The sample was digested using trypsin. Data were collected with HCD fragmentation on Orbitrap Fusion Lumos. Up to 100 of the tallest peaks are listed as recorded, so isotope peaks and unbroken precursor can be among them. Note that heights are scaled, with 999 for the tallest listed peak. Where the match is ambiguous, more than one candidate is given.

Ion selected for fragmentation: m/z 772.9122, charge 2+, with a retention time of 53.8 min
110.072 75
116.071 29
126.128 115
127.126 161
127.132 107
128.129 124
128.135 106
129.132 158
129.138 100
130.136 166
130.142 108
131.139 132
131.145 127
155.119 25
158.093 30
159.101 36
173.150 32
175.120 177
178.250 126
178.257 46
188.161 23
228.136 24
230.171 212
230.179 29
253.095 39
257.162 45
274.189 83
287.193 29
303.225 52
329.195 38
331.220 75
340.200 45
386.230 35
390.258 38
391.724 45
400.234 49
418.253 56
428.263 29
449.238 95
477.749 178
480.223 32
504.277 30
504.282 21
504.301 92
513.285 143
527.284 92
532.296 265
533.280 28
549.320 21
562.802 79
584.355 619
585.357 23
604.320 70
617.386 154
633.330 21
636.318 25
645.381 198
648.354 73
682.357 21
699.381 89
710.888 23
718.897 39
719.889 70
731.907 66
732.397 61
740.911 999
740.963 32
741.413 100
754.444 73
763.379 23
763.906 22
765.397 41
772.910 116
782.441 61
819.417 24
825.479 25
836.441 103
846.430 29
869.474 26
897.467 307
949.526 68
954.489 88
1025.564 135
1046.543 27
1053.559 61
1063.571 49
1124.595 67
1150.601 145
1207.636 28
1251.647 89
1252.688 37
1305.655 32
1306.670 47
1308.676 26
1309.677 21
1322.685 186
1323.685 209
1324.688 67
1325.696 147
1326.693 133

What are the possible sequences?
(+229.16)-TSNIHDGVAM(+15.99)VR
Certainty: almost certain

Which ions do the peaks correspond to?
110.07  immonium H
126.13  tag reporter
127.13  tag reporter
127.13  tag reporter
128.13  tag reporter
128.14  tag reporter
129.13  tag reporter
129.14  tag reporter
130.14  tag reporter
130.14  tag reporter
131.14  tag reporter
131.15  tag reporter
158.09  y(1)-NH3
175.12  y(1)
228.14  internal GVA
230.17  intact tag
257.16  y(2)-NH3
274.19  y(2)
303.23  a(1)
331.22  b(1)
390.26  a(2)
418.25  b(2)
428.26  y(4)-CH4SO
449.24  b(6)++
477.75  b(7)++
480.22  internal NIHD
504.30  a(3)
527.28  b(8)++
532.30  b(3)
562.80  b(9)++
584.36  y(6)-CH4SO
585.36  y(6)-CH4SO iso1
617.39  a(4)
636.32  b(10)++
645.38  b(4)
648.35  y(6)
699.38  y(7)-CH4SO
740.91  precursor-CH4SO++
741.41  precursor-CH4SO++ iso1
754.44  a(5)
763.38  y(7)
763.91  precursor-H2O++
772.91  precursor++
782.44  b(5)
836.44  y(8)-CH4SO
869.47  a(6)
897.47  b(6)
949.53  y(9)-CH4SO
954.49  b(7)
1025.56  a(8)
1053.56  b(8)
1063.57  y(10)-CH4SO
1124.60  b(9)
1150.60  y(11)-CH4SO
1207.64  b(10)-CH4SO